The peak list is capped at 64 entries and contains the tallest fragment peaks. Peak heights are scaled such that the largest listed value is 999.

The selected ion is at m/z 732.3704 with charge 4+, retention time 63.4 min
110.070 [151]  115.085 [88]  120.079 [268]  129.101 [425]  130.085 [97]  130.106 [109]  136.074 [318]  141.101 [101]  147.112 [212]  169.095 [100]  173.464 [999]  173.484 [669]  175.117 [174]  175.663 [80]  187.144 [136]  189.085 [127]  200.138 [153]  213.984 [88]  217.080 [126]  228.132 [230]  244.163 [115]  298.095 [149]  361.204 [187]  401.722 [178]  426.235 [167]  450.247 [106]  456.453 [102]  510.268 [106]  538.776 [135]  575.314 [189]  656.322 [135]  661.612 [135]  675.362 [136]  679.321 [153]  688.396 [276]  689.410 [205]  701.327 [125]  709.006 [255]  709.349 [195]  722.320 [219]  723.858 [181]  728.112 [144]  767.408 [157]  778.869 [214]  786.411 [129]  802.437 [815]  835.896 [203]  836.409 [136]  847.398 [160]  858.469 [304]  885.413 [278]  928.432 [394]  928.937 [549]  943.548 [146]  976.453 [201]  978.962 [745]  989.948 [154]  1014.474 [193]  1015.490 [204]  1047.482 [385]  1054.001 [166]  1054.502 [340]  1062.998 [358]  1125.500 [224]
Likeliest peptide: KTFPTINPATGEIIC(cam)HVAEGDKADVDK, almost certain
Molecular formula: C127H204N34O43S
Calculated monoisotopic mass: 2925.4542 Da
Precursor error: -0.6 ppm
Matched intensity: 56%
Bond coverage: 14 of 26
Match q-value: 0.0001
Organism: Labeo rohita
Labelled peaks: immonium H 110.070; immonium F 120.079; y1-H2O 129.101; y1-NH3 130.085; y1-H2O isotope 130.106; int(PA-CO) 141.101; y1 147.112; int(PA) 169.095; int(KA) 200.138; int(IN) 228.132; int(C(cam)H) 298.095; y3 361.204; b7++ 401.722; b8++ 450.247; b5 575.314; y6 675.362; b6 688.396; y20+++ 709.006; y13++ 722.320; parent-NH3++++ 728.112; y14++ 778.869; b7 802.437; y8 847.398; y17++ 928.432; y17++ isotope 928.937; y9 976.453; y18++ 978.962; y19++ 1014.474; y10 1047.482; y20-H2O++ 1054.001; y20-NH3++ 1054.502; y20++ 1062.998

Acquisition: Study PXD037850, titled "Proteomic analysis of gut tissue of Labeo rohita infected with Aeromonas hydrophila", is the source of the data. The sample was prepared from Labeo rohita. The protease used was trypsin. The spectra come from Orbitrap Fusion, and fragmentation was by HCD.